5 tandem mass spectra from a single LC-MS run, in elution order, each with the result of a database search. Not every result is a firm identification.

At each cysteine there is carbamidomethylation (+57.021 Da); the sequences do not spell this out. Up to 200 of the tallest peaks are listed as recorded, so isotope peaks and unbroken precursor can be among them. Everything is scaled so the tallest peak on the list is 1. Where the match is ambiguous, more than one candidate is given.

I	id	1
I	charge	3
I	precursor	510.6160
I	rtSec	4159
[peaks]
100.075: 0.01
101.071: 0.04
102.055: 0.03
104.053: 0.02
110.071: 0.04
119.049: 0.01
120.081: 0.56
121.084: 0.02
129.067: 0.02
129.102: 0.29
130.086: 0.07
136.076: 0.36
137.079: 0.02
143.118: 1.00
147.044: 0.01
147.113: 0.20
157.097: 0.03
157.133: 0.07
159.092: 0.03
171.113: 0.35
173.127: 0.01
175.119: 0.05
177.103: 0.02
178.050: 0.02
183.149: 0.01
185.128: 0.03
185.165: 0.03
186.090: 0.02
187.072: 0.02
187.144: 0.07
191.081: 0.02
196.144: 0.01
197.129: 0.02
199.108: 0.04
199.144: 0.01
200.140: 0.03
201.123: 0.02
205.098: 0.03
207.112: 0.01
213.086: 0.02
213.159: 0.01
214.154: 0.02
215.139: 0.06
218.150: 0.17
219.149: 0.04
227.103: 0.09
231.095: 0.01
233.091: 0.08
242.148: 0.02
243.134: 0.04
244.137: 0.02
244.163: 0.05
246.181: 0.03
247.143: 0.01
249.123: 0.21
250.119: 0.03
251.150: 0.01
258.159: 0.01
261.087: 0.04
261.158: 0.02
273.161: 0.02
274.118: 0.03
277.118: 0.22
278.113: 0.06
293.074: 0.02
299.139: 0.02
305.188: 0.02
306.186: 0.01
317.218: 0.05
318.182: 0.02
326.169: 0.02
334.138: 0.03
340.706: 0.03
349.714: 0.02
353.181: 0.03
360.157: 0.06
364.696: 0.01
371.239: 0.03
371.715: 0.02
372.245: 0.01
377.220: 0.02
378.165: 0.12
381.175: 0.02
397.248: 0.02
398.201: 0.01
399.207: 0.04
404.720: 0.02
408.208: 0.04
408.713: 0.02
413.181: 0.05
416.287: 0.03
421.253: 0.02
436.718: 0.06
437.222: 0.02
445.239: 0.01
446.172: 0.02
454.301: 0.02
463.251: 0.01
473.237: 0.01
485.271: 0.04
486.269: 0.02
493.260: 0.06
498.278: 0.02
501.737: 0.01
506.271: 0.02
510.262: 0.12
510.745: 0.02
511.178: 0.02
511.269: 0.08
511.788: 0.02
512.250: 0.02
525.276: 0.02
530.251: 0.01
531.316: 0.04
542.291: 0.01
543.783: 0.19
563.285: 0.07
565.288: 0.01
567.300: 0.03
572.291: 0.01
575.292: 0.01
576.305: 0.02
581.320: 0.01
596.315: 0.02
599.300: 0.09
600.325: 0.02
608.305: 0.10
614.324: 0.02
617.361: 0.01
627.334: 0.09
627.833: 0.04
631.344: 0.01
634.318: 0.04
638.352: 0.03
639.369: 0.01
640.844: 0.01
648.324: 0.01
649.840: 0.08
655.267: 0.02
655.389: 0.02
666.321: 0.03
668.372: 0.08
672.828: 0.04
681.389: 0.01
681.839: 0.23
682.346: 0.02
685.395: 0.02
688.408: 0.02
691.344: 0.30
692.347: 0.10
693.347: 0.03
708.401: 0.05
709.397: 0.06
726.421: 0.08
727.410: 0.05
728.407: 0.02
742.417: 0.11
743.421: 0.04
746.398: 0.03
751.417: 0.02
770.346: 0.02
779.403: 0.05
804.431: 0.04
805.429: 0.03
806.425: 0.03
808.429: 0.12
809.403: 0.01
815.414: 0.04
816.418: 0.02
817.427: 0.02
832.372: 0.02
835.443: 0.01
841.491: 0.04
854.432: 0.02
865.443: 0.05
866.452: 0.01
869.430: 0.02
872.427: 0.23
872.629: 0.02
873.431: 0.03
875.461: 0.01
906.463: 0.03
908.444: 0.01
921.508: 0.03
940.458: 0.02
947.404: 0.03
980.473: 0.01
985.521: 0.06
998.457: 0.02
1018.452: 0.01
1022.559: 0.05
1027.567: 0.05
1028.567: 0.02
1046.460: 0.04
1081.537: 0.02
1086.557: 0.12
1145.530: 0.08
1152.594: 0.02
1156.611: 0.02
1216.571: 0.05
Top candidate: QLKDGIAIGAGEMVK (0.90)
Matched peaks:
ion	m/z
a1	101.071
E immonium	102.055
M immonium	104.053
y1-H2O	129.102
y1-NH3	130.086
y1	147.113
a2	214.154
b2	242.148
y2	246.181
y3	377.220
b4	485.271
b5	542.291
y5	563.285
y12-NH3++	572.291
y6	634.318
b6-NH3	638.352
y7	691.344
y7 M+1	692.347
y7 M+2	693.347
b7-H2O	708.401
b7	726.421
y8	804.431
y8 M+1	805.429
y9	875.461
y11-H2O	1027.567
y11-H2O M+1	1028.567
Further peaks fit a co-eluting peptide: AVFETLGM[Oxidation]HDVVAK, 3+, precursor 511.60. Ions: b2 171.113, y2 218.150, y3 317.218, b3 318.182, y4 416.287, y5 531.316, y6 668.372, y8 872.427, y10 1086.557, b11 1216.571

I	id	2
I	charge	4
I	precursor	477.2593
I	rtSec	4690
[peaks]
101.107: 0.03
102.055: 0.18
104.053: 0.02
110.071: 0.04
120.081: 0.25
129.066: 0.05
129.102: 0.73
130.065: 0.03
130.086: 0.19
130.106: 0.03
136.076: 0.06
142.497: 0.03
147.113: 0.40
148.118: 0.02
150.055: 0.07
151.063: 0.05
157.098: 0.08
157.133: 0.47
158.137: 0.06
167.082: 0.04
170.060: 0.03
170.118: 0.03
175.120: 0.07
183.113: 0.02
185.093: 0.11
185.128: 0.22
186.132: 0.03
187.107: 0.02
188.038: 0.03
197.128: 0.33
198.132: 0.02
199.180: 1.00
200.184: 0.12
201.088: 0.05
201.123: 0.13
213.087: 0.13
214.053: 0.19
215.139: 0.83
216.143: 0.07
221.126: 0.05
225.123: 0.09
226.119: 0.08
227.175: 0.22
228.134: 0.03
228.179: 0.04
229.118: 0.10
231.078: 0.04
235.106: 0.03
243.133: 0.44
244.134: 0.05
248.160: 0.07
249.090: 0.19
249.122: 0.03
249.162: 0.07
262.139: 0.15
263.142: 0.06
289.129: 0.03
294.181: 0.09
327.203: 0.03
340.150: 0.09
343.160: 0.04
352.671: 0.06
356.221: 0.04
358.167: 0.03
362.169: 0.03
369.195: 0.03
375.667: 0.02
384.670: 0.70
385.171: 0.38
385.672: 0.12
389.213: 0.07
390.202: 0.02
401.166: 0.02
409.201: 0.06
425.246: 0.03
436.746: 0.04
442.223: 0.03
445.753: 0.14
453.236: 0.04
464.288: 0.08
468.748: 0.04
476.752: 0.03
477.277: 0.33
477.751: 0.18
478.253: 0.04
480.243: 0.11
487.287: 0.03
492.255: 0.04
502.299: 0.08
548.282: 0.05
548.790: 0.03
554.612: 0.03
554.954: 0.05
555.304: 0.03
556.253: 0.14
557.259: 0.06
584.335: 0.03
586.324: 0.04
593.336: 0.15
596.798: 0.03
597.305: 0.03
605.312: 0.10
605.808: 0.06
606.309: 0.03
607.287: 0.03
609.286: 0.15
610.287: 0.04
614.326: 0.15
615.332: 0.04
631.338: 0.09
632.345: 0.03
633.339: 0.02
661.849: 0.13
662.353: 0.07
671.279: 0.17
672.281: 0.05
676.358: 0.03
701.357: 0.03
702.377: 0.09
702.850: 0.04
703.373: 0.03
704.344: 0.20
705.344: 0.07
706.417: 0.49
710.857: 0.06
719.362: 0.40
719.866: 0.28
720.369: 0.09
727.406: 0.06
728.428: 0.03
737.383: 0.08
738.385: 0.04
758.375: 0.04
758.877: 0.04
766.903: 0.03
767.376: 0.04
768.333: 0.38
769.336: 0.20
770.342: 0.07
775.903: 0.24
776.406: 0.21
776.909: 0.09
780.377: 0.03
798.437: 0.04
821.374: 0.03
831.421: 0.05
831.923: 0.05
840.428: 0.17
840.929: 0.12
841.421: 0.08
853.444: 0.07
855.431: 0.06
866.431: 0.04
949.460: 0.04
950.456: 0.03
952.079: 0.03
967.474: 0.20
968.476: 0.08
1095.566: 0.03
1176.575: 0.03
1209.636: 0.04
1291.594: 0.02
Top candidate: IIEIDLNKTEKEAFDK (0.99)
Matched peaks:
ion	m/z
K immonium	101.107
E immonium	102.055
F immonium	120.081
y1-H2O	129.102
y1-NH3	130.086
y1-H2O M+1	130.106
y1	147.113
a2	199.180
a2 M+1	200.184
b2	227.175
b2 M+1	228.179
y2	262.139
y2 M+1	263.142
internal DLN	343.160
b3	356.221
y6++	369.195
y4	480.243
internal KTEK	487.287
y9++	548.282
y10-NH3++	596.798
y10-NH3++ M+1	597.305
y10++	605.312
y10++ M+1	605.808
y10++ M+2	606.309
y5	609.286
y5 M+1	610.287
y11++	661.849
y11++ M+1	662.353
y12-NH3++	710.857
y12++	719.362
y12++ M+1	719.866
y12++ M+2	720.369
y6	737.383
y6 M+1	738.385
y13-H2O++	766.903
y13++	775.903
y13++ M+1	776.406
y13++ M+2	776.909
y14-H2O++	831.421
y14-H2O++ M+1	831.923
y14++	840.428
y14++ M+1	840.929
y7	866.431
y8-H2O	949.460
y8-H2O M+1	950.456
y8	967.474
y8 M+1	968.476
y9	1095.566

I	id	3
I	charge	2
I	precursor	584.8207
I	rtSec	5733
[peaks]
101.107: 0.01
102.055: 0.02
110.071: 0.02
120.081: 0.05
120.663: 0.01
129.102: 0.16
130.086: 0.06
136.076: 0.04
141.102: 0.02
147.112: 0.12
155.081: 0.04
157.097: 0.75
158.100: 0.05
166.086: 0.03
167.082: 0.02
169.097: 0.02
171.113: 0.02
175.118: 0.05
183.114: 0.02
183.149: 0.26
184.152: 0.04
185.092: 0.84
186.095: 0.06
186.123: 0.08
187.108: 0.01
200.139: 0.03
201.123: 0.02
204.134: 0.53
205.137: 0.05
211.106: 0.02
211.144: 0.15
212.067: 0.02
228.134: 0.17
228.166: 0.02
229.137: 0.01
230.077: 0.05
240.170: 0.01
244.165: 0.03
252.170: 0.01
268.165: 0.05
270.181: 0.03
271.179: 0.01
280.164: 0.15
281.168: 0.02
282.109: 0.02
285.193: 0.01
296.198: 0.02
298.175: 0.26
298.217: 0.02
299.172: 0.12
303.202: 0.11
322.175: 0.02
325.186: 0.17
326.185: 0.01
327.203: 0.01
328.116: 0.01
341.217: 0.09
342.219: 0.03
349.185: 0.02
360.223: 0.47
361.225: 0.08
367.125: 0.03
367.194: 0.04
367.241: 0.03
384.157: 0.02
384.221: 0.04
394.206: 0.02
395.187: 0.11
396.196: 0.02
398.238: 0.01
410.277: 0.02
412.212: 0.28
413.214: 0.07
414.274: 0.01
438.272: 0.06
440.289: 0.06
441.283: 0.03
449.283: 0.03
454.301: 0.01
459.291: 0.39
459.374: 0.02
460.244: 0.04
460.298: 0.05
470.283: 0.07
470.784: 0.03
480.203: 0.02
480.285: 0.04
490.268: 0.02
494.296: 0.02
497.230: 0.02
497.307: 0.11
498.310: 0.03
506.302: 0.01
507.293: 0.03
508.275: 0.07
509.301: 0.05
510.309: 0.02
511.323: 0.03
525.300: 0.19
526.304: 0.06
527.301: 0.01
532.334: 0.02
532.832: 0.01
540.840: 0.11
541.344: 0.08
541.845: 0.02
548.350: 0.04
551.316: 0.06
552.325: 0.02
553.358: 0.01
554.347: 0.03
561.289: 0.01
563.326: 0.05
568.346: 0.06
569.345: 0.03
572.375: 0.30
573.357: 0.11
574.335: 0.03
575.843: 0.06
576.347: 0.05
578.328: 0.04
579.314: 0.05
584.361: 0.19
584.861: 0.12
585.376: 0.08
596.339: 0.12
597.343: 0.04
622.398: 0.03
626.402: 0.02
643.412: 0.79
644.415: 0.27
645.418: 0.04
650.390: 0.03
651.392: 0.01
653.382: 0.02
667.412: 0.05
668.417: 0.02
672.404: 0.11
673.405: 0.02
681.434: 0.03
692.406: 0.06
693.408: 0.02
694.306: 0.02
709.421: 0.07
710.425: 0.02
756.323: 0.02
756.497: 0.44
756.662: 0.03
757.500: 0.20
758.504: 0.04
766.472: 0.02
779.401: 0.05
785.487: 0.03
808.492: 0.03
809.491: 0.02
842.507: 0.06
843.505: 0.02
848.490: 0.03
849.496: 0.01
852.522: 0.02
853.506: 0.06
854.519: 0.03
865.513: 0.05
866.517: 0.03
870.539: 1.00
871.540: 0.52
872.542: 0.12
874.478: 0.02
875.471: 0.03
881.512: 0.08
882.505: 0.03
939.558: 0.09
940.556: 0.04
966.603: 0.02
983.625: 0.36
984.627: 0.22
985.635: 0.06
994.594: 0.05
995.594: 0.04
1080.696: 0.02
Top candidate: DNPGLVLGLDR (0.90)
Matched peaks:
ion	m/z
y1	175.118
b2-H2O	212.067
b2	230.077
b4-NH3	367.125
y4	460.244
y9++	470.283
y9++ M+1	470.784
b5-NH3	480.203
b5	497.230
y6	672.404
y6 M+1	673.405
y7	785.487
y8	842.507
y8 M+1	843.505
y9	939.558
y9 M+1	940.556
Further peaks fit a co-eluting peptide: SPINLAIVGVGK, 2+, precursor 584.36. Ions: y1 147.112, b2 185.092, y2 204.134, b3 298.175, y3 303.202, y4 360.223, y5 459.291, b5 525.300, y6 572.375, b6 596.339, y7 643.412, b7 709.421, y8 756.497, b8 808.492, b9 865.513, y9 870.539, y10 983.625

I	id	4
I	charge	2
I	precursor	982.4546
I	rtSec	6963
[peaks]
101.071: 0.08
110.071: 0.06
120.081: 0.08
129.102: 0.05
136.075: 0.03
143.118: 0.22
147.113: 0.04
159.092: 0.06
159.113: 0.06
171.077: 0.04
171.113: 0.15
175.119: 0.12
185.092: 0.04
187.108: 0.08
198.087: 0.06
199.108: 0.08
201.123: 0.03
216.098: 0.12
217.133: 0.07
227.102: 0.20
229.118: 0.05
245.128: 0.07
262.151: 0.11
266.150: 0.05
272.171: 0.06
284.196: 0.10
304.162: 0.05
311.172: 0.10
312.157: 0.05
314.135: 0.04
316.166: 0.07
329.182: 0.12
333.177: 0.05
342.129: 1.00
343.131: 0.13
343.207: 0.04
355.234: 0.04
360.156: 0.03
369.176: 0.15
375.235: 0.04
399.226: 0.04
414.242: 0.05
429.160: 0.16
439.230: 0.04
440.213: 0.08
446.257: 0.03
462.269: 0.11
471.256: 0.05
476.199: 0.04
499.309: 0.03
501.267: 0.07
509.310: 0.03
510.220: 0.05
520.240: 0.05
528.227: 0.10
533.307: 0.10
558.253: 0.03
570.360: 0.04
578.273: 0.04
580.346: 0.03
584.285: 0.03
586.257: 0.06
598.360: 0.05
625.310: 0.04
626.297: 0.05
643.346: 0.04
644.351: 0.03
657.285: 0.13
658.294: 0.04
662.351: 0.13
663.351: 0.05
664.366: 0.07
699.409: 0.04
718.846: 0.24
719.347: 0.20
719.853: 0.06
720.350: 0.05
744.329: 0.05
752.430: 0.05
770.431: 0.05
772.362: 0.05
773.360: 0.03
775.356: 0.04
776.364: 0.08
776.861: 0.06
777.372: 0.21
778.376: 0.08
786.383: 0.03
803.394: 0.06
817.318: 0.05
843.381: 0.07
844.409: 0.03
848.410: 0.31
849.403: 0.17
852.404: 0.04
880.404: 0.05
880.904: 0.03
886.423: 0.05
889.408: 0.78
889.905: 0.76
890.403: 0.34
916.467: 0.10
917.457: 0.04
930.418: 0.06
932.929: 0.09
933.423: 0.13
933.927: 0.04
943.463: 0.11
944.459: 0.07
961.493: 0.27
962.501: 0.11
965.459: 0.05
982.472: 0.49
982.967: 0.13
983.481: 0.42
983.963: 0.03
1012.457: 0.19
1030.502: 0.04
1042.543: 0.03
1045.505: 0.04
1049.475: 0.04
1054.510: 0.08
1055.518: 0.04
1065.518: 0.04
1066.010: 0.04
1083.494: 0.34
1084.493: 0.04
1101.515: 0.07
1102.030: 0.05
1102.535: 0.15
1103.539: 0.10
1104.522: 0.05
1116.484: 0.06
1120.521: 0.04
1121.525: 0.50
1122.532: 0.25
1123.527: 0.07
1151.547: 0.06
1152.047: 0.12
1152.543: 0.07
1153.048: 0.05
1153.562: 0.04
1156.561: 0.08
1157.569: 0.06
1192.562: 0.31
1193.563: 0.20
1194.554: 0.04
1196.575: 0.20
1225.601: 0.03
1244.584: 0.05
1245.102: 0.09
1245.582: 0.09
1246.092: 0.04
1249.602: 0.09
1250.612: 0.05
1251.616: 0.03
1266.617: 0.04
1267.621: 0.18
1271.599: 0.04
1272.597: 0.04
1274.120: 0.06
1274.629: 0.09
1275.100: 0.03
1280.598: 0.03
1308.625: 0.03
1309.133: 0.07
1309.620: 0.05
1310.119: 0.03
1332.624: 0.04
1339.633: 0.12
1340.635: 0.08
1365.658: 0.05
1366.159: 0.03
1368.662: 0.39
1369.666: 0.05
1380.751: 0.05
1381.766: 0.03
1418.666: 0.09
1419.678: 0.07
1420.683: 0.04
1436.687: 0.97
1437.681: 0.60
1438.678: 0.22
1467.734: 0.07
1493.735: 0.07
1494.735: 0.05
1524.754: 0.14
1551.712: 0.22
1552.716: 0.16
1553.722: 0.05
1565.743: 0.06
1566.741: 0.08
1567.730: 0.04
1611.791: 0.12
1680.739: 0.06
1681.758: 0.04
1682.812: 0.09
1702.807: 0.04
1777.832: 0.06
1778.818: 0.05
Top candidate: VSPEDPFACLADEASLSR (0.99)
Matched peaks:
ion	m/z
F immonium	120.081
a2	159.113
y1	175.119
internal SP	185.092
b2	187.108
internal PE-CO	199.108
internal SL	201.123
internal PE	227.102
y2-NH3	245.128
y2	262.151
b3-H2O	266.150
internal SPE	314.135
internal PFA	316.166
internal PED	342.129
internal PED M+1	343.131
internal DPF	360.156
y3	375.235
internal SPED	429.160
y4	462.269
internal PFAC	476.199
b5-H2O	510.220
b5	528.227
y5	533.307
internal PEDPFA	657.285
internal PEDPFA M+1	658.294
y6	662.351
y6 M+1	663.351
y13++	718.846
y13++ M+1	719.347
y13++ M+2	719.853
y13++ M+3	720.350
b7	772.362
b7 M+1	773.360
y14++	776.364
y14++ M+1	776.861
y7	777.372
y7 M+1	778.376
b8	843.381
y8	848.410
y16-H2O++	880.404
y16-H2O++ M+1	880.904
y16++	889.408
y16++ M+1	889.905
y16++ M+2	890.403
y17++	932.929
y17++ M+1	933.423
y17++ M+2	933.927
y9	961.493
y9 M+1	962.501
y10	1121.525
y10 M+1	1122.532
y10 M+2	1123.527
y11	1192.562
y11 M+1	1193.563
y12	1339.633
y12 M+1	1340.635
y13-H2O	1418.666
y13-H2O M+1	1419.678
y13-H2O M+2	1420.683
y13	1436.687
y13 M+1	1437.681
y13 M+2	1438.678
y14	1551.712
y14 M+1	1552.716
y14 M+2	1553.722
y15	1680.739
y16	1777.832
Further peaks fit a co-eluting peptide: QSLGAWTAAEVGAHFFDNVGNEQTAAPR, 3+, precursor 982.14. Ions: b2 216.098, y2 272.171, b3 329.182, y3 343.207, y9 943.463, y12 1271.599, y14 1565.743

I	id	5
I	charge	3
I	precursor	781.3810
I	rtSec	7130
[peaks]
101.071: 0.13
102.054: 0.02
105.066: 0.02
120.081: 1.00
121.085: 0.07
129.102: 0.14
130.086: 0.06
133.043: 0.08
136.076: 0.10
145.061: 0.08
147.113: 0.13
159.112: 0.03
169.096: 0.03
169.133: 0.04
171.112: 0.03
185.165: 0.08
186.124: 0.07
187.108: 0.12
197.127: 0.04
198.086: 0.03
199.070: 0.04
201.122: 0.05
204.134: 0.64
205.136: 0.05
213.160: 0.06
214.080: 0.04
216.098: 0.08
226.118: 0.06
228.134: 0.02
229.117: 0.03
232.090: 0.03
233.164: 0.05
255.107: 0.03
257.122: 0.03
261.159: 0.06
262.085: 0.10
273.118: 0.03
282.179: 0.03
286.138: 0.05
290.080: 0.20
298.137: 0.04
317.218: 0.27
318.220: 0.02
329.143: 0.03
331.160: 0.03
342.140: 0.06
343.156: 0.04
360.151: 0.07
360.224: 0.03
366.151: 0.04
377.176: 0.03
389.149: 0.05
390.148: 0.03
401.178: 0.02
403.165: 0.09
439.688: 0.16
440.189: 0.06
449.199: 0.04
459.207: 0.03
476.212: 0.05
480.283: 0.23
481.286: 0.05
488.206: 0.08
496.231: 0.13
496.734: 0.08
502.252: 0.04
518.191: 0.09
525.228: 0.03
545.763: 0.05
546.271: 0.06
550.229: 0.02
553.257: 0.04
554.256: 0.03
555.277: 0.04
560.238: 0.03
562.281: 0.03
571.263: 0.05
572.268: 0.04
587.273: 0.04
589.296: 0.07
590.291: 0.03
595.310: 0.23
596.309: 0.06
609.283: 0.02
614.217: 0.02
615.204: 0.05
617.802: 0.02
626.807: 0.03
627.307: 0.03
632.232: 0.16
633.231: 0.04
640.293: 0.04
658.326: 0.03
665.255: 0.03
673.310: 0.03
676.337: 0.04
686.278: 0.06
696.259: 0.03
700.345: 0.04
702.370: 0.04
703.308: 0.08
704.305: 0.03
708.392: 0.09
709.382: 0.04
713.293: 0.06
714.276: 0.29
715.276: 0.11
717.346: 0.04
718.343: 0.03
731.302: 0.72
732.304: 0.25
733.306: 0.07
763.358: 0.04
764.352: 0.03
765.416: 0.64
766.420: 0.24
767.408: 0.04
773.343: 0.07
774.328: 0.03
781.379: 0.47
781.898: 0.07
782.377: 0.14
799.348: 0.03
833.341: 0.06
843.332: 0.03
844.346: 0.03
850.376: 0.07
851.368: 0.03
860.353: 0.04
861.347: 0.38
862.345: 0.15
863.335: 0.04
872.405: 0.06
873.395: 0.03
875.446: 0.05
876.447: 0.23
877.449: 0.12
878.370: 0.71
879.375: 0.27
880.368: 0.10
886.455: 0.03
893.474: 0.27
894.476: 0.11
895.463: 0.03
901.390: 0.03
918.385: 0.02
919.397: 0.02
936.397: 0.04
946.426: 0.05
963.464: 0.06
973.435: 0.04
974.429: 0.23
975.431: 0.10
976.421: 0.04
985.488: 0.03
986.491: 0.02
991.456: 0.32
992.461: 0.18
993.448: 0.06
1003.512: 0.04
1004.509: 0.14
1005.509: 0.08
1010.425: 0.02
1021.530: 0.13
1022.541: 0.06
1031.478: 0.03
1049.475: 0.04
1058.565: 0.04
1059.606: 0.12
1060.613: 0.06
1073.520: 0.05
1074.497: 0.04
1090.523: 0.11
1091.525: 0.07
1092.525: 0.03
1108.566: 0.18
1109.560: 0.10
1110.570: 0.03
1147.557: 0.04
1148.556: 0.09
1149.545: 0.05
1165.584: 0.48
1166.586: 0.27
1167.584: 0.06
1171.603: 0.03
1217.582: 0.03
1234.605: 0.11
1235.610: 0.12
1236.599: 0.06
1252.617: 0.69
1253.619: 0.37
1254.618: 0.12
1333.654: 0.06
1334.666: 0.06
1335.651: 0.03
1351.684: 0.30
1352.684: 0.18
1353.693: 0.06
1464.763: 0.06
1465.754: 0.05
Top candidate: CELDNVFIVSGSQQGLDYLGK (0.65); or CEIDNVFIVSGSQQGLDYLGK (0.30)
Matched peaks (best match):
ion	m/z
Q immonium	101.071
E immonium	102.054
F immonium	120.081
F immonium M+1	121.085
y1-H2O	129.102
y1-NH3	130.086
a1	133.043
Y immonium	136.076
internal SG	145.061
y1	147.113
y3++	159.112
internal GL	171.112
internal IV-CO	185.165
y2-H2O	186.124
y2-NH3	187.108
internal SQ-H2O	198.086
internal LD-CO	201.122
y2	204.134
y2 M+1	205.136
internal IV	213.160
internal SQ	216.098
internal LD	229.117
internal FI-CO	233.164
internal GSQ-H2O	255.107
internal QQ	257.122
internal FI	261.159
a2	262.085
internal GSQ	273.118
internal GLD	286.138
b2	290.080
y3	317.218
y3 M+1	318.220
internal DNV	329.143
internal VSGS	331.160
internal SGSQ	360.151
internal GSQQ	401.178
b3	403.165
internal GLDY	449.199
internal DNVF	476.212
y4	480.283
y4 M+1	481.286
b4	518.191
y10-NH3++	546.271
y5	595.310
y5 M+1	596.309
b5-H2O	614.217
b5-NH3	615.204
y12-H2O++	617.802
y12++	626.807
y12++ M+1	627.307
b5	632.232
b5 M+1	633.231
a6	703.308
a6 M+1	704.305
y6	708.392
b6-H2O	713.293
b6-NH3	714.276
b6-NH3 M+1	715.276
b6	731.302
b6 M+1	732.304
b6 M+2	733.306
y7	765.416
y7 M+1	766.420
parent+++	781.379
a7	850.376
b7-H2O	860.353
b7-NH3	861.347
b7-NH3 M+1	862.345
y8-NH3	876.447
y8-NH3 M+1	877.449
b7	878.370
b7 M+1	879.375
y8	893.474
y8 M+1	894.476
a8	963.464
b8-H2O	973.435
b8-NH3	974.429
b8-NH3 M+1	975.431
b8	991.456
b8 M+1	992.461
y9-H2O	1003.512
y9-NH3	1004.509
y9-NH3 M+1	1005.509
y9	1021.530
y9 M+1	1022.541
b9	1090.523
b9 M+1	1091.525
b9 M+2	1092.525
y10	1108.566
y10 M+1	1109.560
y10 M+2	1110.570
y11-NH3	1148.556
y11	1165.584
y11 M+1	1166.586
y11 M+2	1167.584
y12-H2O	1234.605
y12-H2O M+1	1235.610
y12	1252.617
y12 M+1	1253.619
y12 M+2	1254.618
y13-NH3	1334.666
y13	1351.684
y13 M+1	1352.684
y13 M+2	1353.693
y14	1464.763

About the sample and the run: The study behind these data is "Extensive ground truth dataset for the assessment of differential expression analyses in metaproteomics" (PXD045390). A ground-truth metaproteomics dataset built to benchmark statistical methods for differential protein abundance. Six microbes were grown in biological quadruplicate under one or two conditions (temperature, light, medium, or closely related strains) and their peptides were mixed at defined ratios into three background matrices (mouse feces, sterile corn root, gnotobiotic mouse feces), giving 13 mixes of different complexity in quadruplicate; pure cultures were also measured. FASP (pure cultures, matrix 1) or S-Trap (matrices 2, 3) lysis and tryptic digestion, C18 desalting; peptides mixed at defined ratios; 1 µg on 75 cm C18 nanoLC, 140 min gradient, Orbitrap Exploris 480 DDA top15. The protease here was trypsin. MS/MS on Orbitrap Exploris 480, fragmentation by HCD.